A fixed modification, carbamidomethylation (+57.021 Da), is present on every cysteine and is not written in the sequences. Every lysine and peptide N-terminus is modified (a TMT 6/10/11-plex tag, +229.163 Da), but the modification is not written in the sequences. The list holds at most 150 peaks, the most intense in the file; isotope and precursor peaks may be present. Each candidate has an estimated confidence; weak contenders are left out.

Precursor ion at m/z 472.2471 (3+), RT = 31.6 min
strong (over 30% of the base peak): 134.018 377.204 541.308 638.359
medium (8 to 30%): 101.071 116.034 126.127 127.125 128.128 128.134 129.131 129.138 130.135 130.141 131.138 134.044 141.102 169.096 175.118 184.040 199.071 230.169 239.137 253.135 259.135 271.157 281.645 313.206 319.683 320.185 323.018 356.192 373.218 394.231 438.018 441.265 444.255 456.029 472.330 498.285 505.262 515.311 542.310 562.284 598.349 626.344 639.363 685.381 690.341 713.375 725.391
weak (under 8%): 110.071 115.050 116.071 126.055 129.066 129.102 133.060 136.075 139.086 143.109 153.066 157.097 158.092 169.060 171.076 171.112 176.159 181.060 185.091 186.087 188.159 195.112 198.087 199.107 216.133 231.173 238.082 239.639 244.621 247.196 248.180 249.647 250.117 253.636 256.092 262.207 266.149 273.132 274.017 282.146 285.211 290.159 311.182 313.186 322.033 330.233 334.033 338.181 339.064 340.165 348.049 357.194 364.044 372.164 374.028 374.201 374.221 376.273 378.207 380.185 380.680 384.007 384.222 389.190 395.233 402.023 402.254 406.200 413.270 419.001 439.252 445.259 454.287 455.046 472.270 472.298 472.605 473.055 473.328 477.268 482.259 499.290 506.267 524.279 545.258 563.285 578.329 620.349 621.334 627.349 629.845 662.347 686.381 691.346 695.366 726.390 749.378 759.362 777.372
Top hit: M[Oxidation]QGQSPPAPTR, near certain
Elemental formula: C56[13C]4H100N17[15N]O19S
Theoretical neutral mass: 1413.7237 Da
Explained intensity: 56%
Backbone bonds with an ion: 9 of 10
Protein's organism: Mus musculus
Observed mass: 1413.719 Da
Identified fragments: 541.308 (y5), 638.359 (y6), 377.204 (b1), 319.683 (y6++), 230.169 (whole tag), 175.118 (y1), 373.218 (y3), 542.310 (y5 13C), 356.192 (y3-NH3), 626.344 (b4-CH4SO), 128.134 (reporter), 562.284 (b3), 126.127 (reporter), 498.285 (b3-CH4SO), 129.138 (reporter), 131.138 (reporter), 128.128 (reporter), 127.125 (reporter), 130.135 (reporter), 129.131 (reporter), 444.255 (y4), 271.157 (y5++), 690.341 (b4), 639.363 (y6 13C), 130.141 (reporter), 441.265 (b2-CH4SO), 505.262 (b2), 725.391 (y7), 713.375 (b5-CH4SO), 101.071 (imm(Q)), 320.185 (y6++ 13C), 282.146 (internal SPP), 777.372 (b5), 621.334 (y6-NH3), 266.149 (internal PPA), 726.390 (y7 13C), 158.092 (y1-NH3), 545.258 (b3-NH3), 662.347 (a4), 445.259 (y4 13C), 378.207 (b1 13C), 524.279 (y5-NH3), 499.290 (b3-CH4SO 13C), 563.285 (b3 13C), 357.194 (y3-NH3 13C), 759.362 (b5-H2O), 374.221 (y3 13C), 627.349 (b4-CH4SO 13C), 506.267 (b2 13C), 477.268 (a2), 620.349 (y6-H2O), 231.173 (whole tag 13C), 749.378 (a5), 691.346 (b4 13C)

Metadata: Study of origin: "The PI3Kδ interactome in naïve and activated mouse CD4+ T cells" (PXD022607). The sample under study is from Mus musculus. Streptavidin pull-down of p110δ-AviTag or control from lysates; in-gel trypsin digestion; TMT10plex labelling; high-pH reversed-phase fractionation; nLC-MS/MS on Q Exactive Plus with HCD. Conditions of this sample: material: CD4+ T cell blasts; extract: streptavidin affinity purification; mixed: p110δ-AviTag vs control pull-down, unstimulated vs TCR-stimulated. The protein sample was treated with trypsin for digestion. Acquisition: HCD on Q Exactive Plus.